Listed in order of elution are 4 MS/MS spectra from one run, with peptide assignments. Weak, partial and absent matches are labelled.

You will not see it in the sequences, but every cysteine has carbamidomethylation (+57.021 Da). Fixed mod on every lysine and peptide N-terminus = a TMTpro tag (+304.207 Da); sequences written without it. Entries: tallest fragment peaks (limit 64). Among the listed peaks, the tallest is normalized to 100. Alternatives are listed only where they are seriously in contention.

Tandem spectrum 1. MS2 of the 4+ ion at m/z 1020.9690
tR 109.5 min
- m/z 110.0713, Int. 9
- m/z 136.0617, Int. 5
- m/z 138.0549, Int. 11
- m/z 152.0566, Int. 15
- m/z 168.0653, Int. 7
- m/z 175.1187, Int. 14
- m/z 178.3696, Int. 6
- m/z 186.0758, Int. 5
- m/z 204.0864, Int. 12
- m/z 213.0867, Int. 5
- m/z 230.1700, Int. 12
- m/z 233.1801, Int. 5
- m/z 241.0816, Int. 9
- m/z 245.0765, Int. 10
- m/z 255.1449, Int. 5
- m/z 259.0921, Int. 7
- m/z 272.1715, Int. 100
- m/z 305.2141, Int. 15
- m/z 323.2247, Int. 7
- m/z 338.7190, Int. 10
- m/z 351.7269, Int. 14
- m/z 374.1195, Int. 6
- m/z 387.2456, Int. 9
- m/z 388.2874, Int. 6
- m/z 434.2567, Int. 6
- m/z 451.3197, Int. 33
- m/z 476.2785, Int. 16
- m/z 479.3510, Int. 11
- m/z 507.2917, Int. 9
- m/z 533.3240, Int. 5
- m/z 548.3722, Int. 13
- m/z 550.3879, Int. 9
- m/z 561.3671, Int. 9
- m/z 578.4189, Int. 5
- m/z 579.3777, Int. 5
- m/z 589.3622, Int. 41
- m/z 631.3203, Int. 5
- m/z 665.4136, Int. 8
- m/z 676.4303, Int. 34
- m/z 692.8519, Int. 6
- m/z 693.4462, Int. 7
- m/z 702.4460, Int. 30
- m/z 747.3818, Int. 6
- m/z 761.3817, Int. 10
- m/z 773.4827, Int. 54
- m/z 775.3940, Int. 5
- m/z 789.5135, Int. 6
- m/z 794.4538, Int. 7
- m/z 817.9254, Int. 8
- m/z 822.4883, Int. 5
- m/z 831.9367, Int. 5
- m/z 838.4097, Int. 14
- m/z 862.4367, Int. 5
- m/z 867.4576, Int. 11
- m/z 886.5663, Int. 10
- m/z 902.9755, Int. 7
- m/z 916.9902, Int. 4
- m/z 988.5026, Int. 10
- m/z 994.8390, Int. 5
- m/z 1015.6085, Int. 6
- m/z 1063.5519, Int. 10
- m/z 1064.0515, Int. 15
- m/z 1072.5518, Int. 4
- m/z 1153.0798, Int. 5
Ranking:
1. NGILAIEGTGS[+79.9663]DVDDDMSGDEKQDNESNVDPR, 0.30
2. NGILAIEGTGSDVDDDMS[+79.9663]GDEKQDNESNVDPR, 0.20
3. NGILAIEGTGSDVDDDMSGDEKQDNES[+79.9663]NVDPR, 0.20
4. NGILAIEGT[+79.9663]GSDVDDDMSGDEKQDNESNVDPR, 0.20
These differ only in where the modification sits.
Fragment annotation, assuming the first:
- m/z 110.0713, Int. 9 = none
- m/z 136.0617, Int. 5 = none
- m/z 138.0549, Int. 11 = none
- m/z 152.0566, Int. 15 = none
- m/z 168.0653, Int. 7 = none
- m/z 175.1187, Int. 14 = y1
- m/z 178.3696, Int. 6 = none
- m/z 186.0758, Int. 5 = none
- m/z 204.0864, Int. 12 = none
- m/z 213.0867, Int. 5 = none
- m/z 230.1700, Int. 12 = none
- m/z 233.1801, Int. 5 = none
- m/z 241.0816, Int. 9 = none
- m/z 245.0765, Int. 10 = none
- m/z 255.1449, Int. 5 = y2-NH3
- m/z 259.0921, Int. 7 = none
- m/z 272.1715, Int. 100 = y2
- m/z 305.2141, Int. 15 = intact tag
- m/z 323.2247, Int. 7 = none
- m/z 338.7190, Int. 10 = none
- m/z 351.7269, Int. 14 = none
- m/z 374.1195, Int. 6 = none
- m/z 387.2456, Int. 9 = none
- m/z 388.2874, Int. 6 = none
- m/z 434.2567, Int. 6 = none
- m/z 451.3197, Int. 33 = none
- m/z 476.2785, Int. 16 = b2
- m/z 479.3510, Int. 11 = none
- m/z 507.2917, Int. 9 = none
- m/z 533.3240, Int. 5 = none
- m/z 548.3722, Int. 13 = none
- m/z 550.3879, Int. 9 = none
- m/z 561.3671, Int. 9 = a3
- m/z 578.4189, Int. 5 = none
- m/z 579.3777, Int. 5 = none
- m/z 589.3622, Int. 41 = b3
- m/z 631.3203, Int. 5 = none
- m/z 665.4136, Int. 8 = none
- m/z 676.4303, Int. 34 = none
- m/z 692.8519, Int. 6 = none
- m/z 693.4462, Int. 7 = none
- m/z 702.4460, Int. 30 = b4
- m/z 747.3818, Int. 6 = none
- m/z 761.3817, Int. 10 = none
- m/z 773.4827, Int. 54 = b5
- m/z 775.3940, Int. 5 = none
- m/z 789.5135, Int. 6 = none
- m/z 794.4538, Int. 7 = none
- m/z 817.9254, Int. 8 = none
- m/z 822.4883, Int. 5 = none
- m/z 831.9367, Int. 5 = none
- m/z 838.4097, Int. 14 = none
- m/z 862.4367, Int. 5 = none
- m/z 867.4576, Int. 11 = none
- m/z 886.5663, Int. 10 = b6
- m/z 902.9755, Int. 7 = none
- m/z 916.9902, Int. 4 = none
- m/z 988.5026, Int. 10 = none
- m/z 994.8390, Int. 5 = none
- m/z 1015.6085, Int. 6 = b7
- m/z 1063.5519, Int. 10 = none
- m/z 1064.0515, Int. 15 = none
- m/z 1072.5518, Int. 4 = none
- m/z 1153.0798, Int. 5 = none

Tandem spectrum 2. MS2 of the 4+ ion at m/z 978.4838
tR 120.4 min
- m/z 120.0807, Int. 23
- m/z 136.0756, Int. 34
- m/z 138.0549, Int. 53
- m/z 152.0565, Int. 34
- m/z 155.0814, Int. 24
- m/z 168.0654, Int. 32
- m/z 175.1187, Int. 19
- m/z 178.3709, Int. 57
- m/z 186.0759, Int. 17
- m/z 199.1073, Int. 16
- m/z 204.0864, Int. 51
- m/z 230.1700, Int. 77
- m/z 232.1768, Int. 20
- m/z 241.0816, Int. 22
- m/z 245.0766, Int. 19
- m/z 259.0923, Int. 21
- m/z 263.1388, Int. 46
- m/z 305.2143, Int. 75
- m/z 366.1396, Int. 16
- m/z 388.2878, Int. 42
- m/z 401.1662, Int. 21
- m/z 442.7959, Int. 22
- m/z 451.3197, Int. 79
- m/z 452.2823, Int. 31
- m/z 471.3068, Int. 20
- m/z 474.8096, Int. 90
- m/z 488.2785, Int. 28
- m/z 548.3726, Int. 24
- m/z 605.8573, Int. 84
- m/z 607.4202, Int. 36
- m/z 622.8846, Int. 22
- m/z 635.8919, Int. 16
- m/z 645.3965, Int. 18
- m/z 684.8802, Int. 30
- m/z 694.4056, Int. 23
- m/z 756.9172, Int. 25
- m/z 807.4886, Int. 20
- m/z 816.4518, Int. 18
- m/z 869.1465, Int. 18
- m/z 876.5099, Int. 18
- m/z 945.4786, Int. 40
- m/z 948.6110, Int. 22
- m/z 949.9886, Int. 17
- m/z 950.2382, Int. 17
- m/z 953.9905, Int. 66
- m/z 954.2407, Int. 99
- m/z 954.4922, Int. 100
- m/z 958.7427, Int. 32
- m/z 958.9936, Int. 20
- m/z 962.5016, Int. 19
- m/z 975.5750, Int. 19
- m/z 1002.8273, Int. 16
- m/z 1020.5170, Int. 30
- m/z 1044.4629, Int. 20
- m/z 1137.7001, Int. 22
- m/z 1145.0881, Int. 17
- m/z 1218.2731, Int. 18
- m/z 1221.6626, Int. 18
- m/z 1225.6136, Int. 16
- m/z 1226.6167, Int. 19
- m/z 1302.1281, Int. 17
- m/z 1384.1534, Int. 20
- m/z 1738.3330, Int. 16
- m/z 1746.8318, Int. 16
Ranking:
1. FKGPGDTSNFDDYEEEEIRVS[+79.9663]INEK, 0.99
Fragment annotation:
- m/z 120.0807, Int. 23 = immonium F
- m/z 136.0756, Int. 34 = immonium Y
- m/z 138.0549, Int. 53 = none
- m/z 152.0565, Int. 34 = none
- m/z 155.0814, Int. 24 = none
- m/z 168.0654, Int. 32 = none
- m/z 175.1187, Int. 19 = none
- m/z 178.3709, Int. 57 = none
- m/z 186.0759, Int. 17 = none
- m/z 199.1073, Int. 16 = none
- m/z 204.0864, Int. 51 = none
- m/z 230.1700, Int. 77 = none
- m/z 232.1768, Int. 20 = none
- m/z 241.0816, Int. 22 = none
- m/z 245.0766, Int. 19 = none
- m/z 259.0923, Int. 21 = none
- m/z 263.1388, Int. 46 = none
- m/z 305.2143, Int. 75 = intact tag
- m/z 366.1396, Int. 16 = none
- m/z 388.2878, Int. 42 = none
- m/z 401.1662, Int. 21 = none
- m/z 442.7959, Int. 22 = b2++
- m/z 451.3197, Int. 79 = y1
- m/z 452.2823, Int. 31 = b1
- m/z 471.3068, Int. 20 = b3++
- m/z 474.8096, Int. 90 = none
- m/z 488.2785, Int. 28 = none
- m/z 548.3726, Int. 24 = none
- m/z 605.8573, Int. 84 = b6++
- m/z 607.4202, Int. 36 = none
- m/z 622.8846, Int. 22 = y8-H3PO4++
- m/z 635.8919, Int. 16 = none
- m/z 645.3965, Int. 18 = none
- m/z 684.8802, Int. 30 = none
- m/z 694.4056, Int. 23 = y3
- m/z 756.9172, Int. 25 = b9++
- m/z 807.4886, Int. 20 = y4
- m/z 816.4518, Int. 18 = y11-H3PO4++
- m/z 869.1465, Int. 18 = none
- m/z 876.5099, Int. 18 = y5-H3PO4
- m/z 945.4786, Int. 40 = b12++
- m/z 948.6110, Int. 22 = none
- m/z 949.9886, Int. 17 = none
- m/z 950.2382, Int. 17 = none
- m/z 953.9905, Int. 66 = precursor-H3PO4++++
- m/z 954.2407, Int. 99 = precursor-H3PO4++++ isotope
- m/z 954.4922, Int. 100 = precursor-H3PO4++++ 2nd isotope
- m/z 958.7427, Int. 32 = none
- m/z 958.9936, Int. 20 = none
- m/z 962.5016, Int. 19 = y13-H3PO4++
- m/z 975.5750, Int. 19 = y6-H3PO4
- m/z 1002.8273, Int. 16 = none
- m/z 1020.5170, Int. 30 = none
- m/z 1044.4629, Int. 20 = none
- m/z 1137.7001, Int. 22 = none
- m/z 1145.0881, Int. 17 = none
- m/z 1218.2731, Int. 18 = none
- m/z 1221.6626, Int. 18 = none
- m/z 1225.6136, Int. 16 = none
- m/z 1226.6167, Int. 19 = none
- m/z 1302.1281, Int. 17 = y19-H3PO4++
- m/z 1384.1534, Int. 20 = none
- m/z 1738.3330, Int. 16 = none
- m/z 1746.8318, Int. 16 = none

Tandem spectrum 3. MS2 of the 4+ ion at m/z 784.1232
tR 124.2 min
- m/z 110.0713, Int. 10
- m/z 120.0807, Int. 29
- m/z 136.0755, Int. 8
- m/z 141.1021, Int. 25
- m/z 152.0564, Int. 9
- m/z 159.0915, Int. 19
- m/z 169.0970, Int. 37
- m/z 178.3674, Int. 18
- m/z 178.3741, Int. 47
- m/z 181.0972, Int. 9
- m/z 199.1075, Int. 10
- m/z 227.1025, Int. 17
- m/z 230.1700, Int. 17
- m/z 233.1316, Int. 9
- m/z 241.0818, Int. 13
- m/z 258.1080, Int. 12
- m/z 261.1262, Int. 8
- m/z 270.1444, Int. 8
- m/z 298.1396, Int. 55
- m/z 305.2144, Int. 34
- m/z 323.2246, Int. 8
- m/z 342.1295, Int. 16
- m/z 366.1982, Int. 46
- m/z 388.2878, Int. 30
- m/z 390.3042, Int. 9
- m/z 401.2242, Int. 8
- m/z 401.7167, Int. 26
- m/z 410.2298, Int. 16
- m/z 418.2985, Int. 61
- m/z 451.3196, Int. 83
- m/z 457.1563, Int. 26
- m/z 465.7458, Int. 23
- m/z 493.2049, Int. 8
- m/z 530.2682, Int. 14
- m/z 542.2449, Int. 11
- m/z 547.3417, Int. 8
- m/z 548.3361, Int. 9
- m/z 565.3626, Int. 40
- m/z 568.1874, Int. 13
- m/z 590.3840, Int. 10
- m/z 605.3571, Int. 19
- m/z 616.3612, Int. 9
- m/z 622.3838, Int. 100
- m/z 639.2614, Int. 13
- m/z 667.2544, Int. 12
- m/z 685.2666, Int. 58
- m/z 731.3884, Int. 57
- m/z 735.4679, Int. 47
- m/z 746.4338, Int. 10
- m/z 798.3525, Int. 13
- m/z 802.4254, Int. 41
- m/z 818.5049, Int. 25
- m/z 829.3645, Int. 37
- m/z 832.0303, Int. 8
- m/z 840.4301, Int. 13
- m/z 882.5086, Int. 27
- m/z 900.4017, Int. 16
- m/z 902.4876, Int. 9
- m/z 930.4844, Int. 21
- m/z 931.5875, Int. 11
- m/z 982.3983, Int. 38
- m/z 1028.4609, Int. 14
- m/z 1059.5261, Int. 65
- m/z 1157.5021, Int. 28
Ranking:
1. IES[+79.9663]DAQEPAEPEDDLDIM[+15.9949]LGNK, 0.99
Fragment annotation:
- m/z 110.0713, Int. 10 = none
- m/z 120.0807, Int. 29 = none
- m/z 136.0755, Int. 8 = none
- m/z 141.1021, Int. 25 = int PA-CO
- m/z 152.0564, Int. 9 = none
- m/z 159.0915, Int. 19 = none
- m/z 169.0970, Int. 37 = int PA
- m/z 178.3674, Int. 18 = none
- m/z 178.3741, Int. 47 = none
- m/z 181.0972, Int. 9 = none
- m/z 199.1075, Int. 10 = int EP-CO
- m/z 227.1025, Int. 17 = int EP
- m/z 230.1700, Int. 17 = none
- m/z 233.1316, Int. 9 = int IM[+15.9949]-CO
- m/z 241.0818, Int. 13 = none
- m/z 258.1080, Int. 12 = int QE
- m/z 261.1262, Int. 8 = int IM[+15.9949]
- m/z 270.1444, Int. 8 = none
- m/z 298.1396, Int. 55 = int EPA
- m/z 305.2144, Int. 34 = intact tag
- m/z 323.2246, Int. 8 = none
- m/z 342.1295, Int. 16 = int PED
- m/z 366.1982, Int. 46 = none
- m/z 388.2878, Int. 30 = none
- m/z 390.3042, Int. 9 = a1
- m/z 401.2242, Int. 8 = none
- m/z 401.7167, Int. 26 = none
- m/z 410.2298, Int. 16 = none
- m/z 418.2985, Int. 61 = b1
- m/z 451.3196, Int. 83 = y1
- m/z 457.1563, Int. 26 = int PEDD
- m/z 465.7458, Int. 23 = none
- m/z 493.2049, Int. 8 = none
- m/z 530.2682, Int. 14 = none
- m/z 542.2449, Int. 11 = none
- m/z 547.3417, Int. 8 = b2
- m/z 548.3361, Int. 9 = y2-NH3
- m/z 565.3626, Int. 40 = y2
- m/z 568.1874, Int. 13 = none
- m/z 590.3840, Int. 10 = none
- m/z 605.3571, Int. 19 = y3-NH3
- m/z 616.3612, Int. 9 = b3-H3PO4
- m/z 622.3838, Int. 100 = y3
- m/z 639.2614, Int. 13 = int PAEPED
- m/z 667.2544, Int. 12 = none
- m/z 685.2666, Int. 58 = int PEDDLD
- m/z 731.3884, Int. 57 = b4-H3PO4
- m/z 735.4679, Int. 47 = y4
- m/z 746.4338, Int. 10 = none
- m/z 798.3525, Int. 13 = none
- m/z 802.4254, Int. 41 = b5-H3PO4
- m/z 818.5049, Int. 25 = y5-CH4SO
- m/z 829.3645, Int. 37 = b4
- m/z 832.0303, Int. 8 = none
- m/z 840.4301, Int. 13 = y12++
- m/z 882.5086, Int. 27 = y5
- m/z 900.4017, Int. 16 = b5
- m/z 902.4876, Int. 9 = none
- m/z 930.4844, Int. 21 = b6-H3PO4
- m/z 931.5875, Int. 11 = y6-CH4SO
- m/z 982.3983, Int. 38 = none
- m/z 1028.4609, Int. 14 = b6
- m/z 1059.5261, Int. 65 = b7-H3PO4
- m/z 1157.5021, Int. 28 = b7

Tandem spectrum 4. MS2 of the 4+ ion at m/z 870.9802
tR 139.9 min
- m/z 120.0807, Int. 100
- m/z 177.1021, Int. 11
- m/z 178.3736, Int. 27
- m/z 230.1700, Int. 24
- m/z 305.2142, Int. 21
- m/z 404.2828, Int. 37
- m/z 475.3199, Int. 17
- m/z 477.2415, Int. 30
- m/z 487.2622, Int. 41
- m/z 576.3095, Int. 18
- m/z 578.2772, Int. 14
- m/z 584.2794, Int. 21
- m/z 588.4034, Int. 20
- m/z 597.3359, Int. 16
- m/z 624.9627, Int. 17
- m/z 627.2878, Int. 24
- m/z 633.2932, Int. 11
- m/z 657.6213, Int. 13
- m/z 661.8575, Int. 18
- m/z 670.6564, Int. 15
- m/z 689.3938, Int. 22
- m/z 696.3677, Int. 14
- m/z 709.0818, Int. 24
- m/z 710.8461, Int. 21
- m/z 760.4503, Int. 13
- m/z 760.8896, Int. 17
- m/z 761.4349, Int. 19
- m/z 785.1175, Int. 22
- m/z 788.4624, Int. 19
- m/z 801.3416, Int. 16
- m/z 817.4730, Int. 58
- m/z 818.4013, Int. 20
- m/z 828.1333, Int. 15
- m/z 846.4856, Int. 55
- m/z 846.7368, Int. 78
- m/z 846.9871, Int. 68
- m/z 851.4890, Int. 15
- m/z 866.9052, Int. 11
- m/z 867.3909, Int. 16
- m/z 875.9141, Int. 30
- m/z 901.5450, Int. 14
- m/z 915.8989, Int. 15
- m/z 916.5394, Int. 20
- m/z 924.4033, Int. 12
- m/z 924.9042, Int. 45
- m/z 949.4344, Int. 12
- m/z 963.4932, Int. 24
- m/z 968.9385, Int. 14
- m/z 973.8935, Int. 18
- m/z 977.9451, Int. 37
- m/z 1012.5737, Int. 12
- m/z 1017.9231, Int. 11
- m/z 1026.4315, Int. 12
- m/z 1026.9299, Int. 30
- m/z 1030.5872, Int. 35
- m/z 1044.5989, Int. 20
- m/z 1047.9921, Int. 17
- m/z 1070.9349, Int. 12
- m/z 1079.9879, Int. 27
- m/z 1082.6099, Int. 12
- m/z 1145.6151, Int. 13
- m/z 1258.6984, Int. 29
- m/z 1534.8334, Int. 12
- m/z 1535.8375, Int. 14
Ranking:
1. VLEDSDLKKS[+79.9663]DIDEIVLVGGSTR, 0.85
2. VLEDS[+79.9663]DLKKSDIDEIVLVGGSTR, 0.15
These differ only in where the modification sits.
Fragment annotation, assuming the first:
- m/z 120.0807, Int. 100 = none
- m/z 177.1021, Int. 11 = none
- m/z 178.3736, Int. 27 = none
- m/z 230.1700, Int. 24 = none
- m/z 305.2142, Int. 21 = intact tag
- m/z 404.2828, Int. 37 = b1
- m/z 475.3199, Int. 17 = none
- m/z 477.2415, Int. 30 = y5
- m/z 487.2622, Int. 41 = none
- m/z 576.3095, Int. 18 = y6
- m/z 578.2772, Int. 14 = none
- m/z 584.2794, Int. 21 = none
- m/z 588.4034, Int. 20 = none
- m/z 597.3359, Int. 16 = none
- m/z 624.9627, Int. 17 = none
- m/z 627.2878, Int. 24 = none
- m/z 633.2932, Int. 11 = none
- m/z 657.6213, Int. 13 = none
- m/z 661.8575, Int. 18 = none
- m/z 670.6564, Int. 15 = none
- m/z 689.3938, Int. 22 = y7
- m/z 696.3677, Int. 14 = none
- m/z 709.0818, Int. 24 = none
- m/z 710.8461, Int. 21 = none
- m/z 760.4503, Int. 13 = none
- m/z 760.8896, Int. 17 = none
- m/z 761.4349, Int. 19 = b4
- m/z 785.1175, Int. 22 = none
- m/z 788.4624, Int. 19 = y8
- m/z 801.3416, Int. 16 = none
- m/z 817.4730, Int. 58 = none
- m/z 818.4013, Int. 20 = none
- m/z 828.1333, Int. 15 = none
- m/z 846.4856, Int. 55 = precursor-H3PO4++++
- m/z 846.7368, Int. 78 = precursor-H3PO4++++ isotope
- m/z 846.9871, Int. 68 = precursor-H3PO4++++ 2nd isotope
- m/z 851.4890, Int. 15 = none
- m/z 866.9052, Int. 11 = none
- m/z 867.3909, Int. 16 = none
- m/z 875.9141, Int. 30 = none
- m/z 901.5450, Int. 14 = y9
- m/z 915.8989, Int. 15 = none
- m/z 916.5394, Int. 20 = none
- m/z 924.4033, Int. 12 = none
- m/z 924.9042, Int. 45 = none
- m/z 949.4344, Int. 12 = none
- m/z 963.4932, Int. 24 = b6
- m/z 968.9385, Int. 14 = none
- m/z 973.8935, Int. 18 = none
- m/z 977.9451, Int. 37 = none
- m/z 1012.5737, Int. 12 = y10-H2O
- m/z 1017.9231, Int. 11 = none
- m/z 1026.4315, Int. 12 = none
- m/z 1026.9299, Int. 30 = none
- m/z 1030.5872, Int. 35 = y10
- m/z 1044.5989, Int. 20 = none
- m/z 1047.9921, Int. 17 = none
- m/z 1070.9349, Int. 12 = none
- m/z 1079.9879, Int. 27 = none
- m/z 1082.6099, Int. 12 = none
- m/z 1145.6151, Int. 13 = y11
- m/z 1258.6984, Int. 29 = y12
- m/z 1534.8334, Int. 12 = none
- m/z 1535.8375, Int. 14 = none

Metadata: Sample source (organism): Mus musculus. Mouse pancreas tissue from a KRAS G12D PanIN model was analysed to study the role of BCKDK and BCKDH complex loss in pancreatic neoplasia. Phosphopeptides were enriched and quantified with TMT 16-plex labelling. Sample conditions: material: pancreas tissue; extract: phosphopeptide enrichment (Fe-NTA). Proteins were cut into peptides with trypsin. MS instrument: Orbitrap Fusion Lumos | fragmentation: HCD.